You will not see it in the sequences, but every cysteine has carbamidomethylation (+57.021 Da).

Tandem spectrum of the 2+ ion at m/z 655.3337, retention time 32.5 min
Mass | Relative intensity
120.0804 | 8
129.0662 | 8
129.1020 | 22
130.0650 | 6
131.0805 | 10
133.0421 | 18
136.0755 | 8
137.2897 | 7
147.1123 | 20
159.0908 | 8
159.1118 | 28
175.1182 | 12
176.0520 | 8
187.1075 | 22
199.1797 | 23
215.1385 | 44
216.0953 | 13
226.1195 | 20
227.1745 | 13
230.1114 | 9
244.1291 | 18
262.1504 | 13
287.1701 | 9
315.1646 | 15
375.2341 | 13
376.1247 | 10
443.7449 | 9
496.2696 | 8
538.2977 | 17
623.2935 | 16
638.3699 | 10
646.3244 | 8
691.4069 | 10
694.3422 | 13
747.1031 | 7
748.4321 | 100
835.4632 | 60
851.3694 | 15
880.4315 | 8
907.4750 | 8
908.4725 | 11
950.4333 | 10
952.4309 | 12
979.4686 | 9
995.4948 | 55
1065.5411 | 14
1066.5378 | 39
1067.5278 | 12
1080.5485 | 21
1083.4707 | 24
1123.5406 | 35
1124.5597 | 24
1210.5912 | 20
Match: VSGACSPIYLSR (99%)
Theoretical neutral mass: 1308.6496 Da
Intensity explained: 56%
Bonds covered: 10 of 11
Protein match: Uncharacterized protein (C26B9.3, Q18200)
Location: 27-38
Protein's organism: Caenorhabditis elegans
Stretches of unproven order: P7-I8
Annotation: 129.07 is int(GA), 133.04 is imm(C(cam)), 136.08 is imm(Y), 159.11 is a2, 175.12 is y1, 187.11 is b2, 216.10 is int(SGA), 226.12 is b3-18, 244.13 is b3, 262.15 is y2, 287.17 is a4, 315.16 is b4, 375.23 is y3, 376.12 is int(SGAC), 538.30 is y4, 646.32 is precursor-18(2+), 748.43 is y6, 835.46 is y7, 995.49 is y8, 1066.54 is y9, 1123.54 is y10, 1210.59 is y11

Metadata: Species: Caenorhabditis elegans. Recorded for this sample: material: embryos; treatment: heat stress (26 °C); extract: GFP-Trap immunoprecipitation. The protein sample was treated with trypsin for digestion. Mass spectrometer Orbitrap Exploris 480, fragmentation HCD.